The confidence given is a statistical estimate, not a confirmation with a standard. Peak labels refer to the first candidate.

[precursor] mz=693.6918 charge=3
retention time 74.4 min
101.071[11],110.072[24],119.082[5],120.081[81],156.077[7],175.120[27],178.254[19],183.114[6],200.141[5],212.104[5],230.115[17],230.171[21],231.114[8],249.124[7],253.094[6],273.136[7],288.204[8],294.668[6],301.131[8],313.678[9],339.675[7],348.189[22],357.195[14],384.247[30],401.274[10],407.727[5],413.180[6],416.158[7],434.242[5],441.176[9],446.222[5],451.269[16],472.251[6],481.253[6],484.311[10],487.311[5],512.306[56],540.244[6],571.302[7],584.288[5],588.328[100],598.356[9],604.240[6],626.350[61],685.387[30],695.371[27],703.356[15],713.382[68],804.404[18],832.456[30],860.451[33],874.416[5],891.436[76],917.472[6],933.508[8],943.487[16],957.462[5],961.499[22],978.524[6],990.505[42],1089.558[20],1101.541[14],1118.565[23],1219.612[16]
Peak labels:
- 175.120: y1 +R
- 288.204: y2 +L
- 451.269: y3 +Y
- 588.328: y4 +H
- 294.668: y4++
- 703.356: y5 +D
- 804.404: y6 +T
- 891.436: y7 +S
- 446.222: y7++
- 990.505: y8 +V
- 1118.565: y9 +Q
- 1219.612: y10 +T
- 384.247: b2 +[TMT6plex]-PG
- 512.306: b3 +Q
- 626.350: b4 +N
- 713.382: b5 +S
- 860.451: b6 +F
- 961.499: b7 +T
- 1089.558: b8 +Q
- 434.242: y3-NH3
- 571.302: y4-NH3
- 874.416: y7-NH3
- 1101.541: y9-NH3
- 695.371: b5-H2O
- 943.487: b7-H2O
- 484.311: a3
- 598.356: a4
- 685.387: a5
- 832.456: a6
- 933.508: a7
- 212.104: int. TQ-H2O
- 230.115: int. TQ
- 231.114: int. FT-H2O
- 249.124: int. FT
- 253.094: int. DH
- 273.136: int. HY-CO
- 301.131: int. HY
- 416.158: int. DHY
- 441.176: int. STDH
- 101.071: immonium Q
- 110.072: immonium H
- 120.081: immonium F
- 230.171: tag ion
Peptide call: [TMT6plex]-PGQNSFTQVSTDHYLR - confident
Calculated mass: 2078.0384 Da
Error: +7.3 ppm
Cleavages seen: 14 of 15
Protein match: Dockerin type 1 (Dhaf_2307, B8FTA4)
Taxon: Desulfitobacterium hafniense

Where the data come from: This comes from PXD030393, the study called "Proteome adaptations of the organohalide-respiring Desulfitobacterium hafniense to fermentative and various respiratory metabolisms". organism=Desulfitobacterium hafniense DCB-2. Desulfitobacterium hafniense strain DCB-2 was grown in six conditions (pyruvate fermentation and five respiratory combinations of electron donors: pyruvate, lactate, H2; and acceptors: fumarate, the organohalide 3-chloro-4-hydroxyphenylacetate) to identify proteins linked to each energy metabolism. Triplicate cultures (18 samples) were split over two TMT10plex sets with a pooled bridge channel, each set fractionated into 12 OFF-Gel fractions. Sample details: strain: DCB-2; material: cells; extract: OFF-Gel peptide fraction; fraction: 10. Protease for the digest: trypsin. The instrument in this experiment was Orbitrap Fusion Lumos; ions were fragmented by HCD.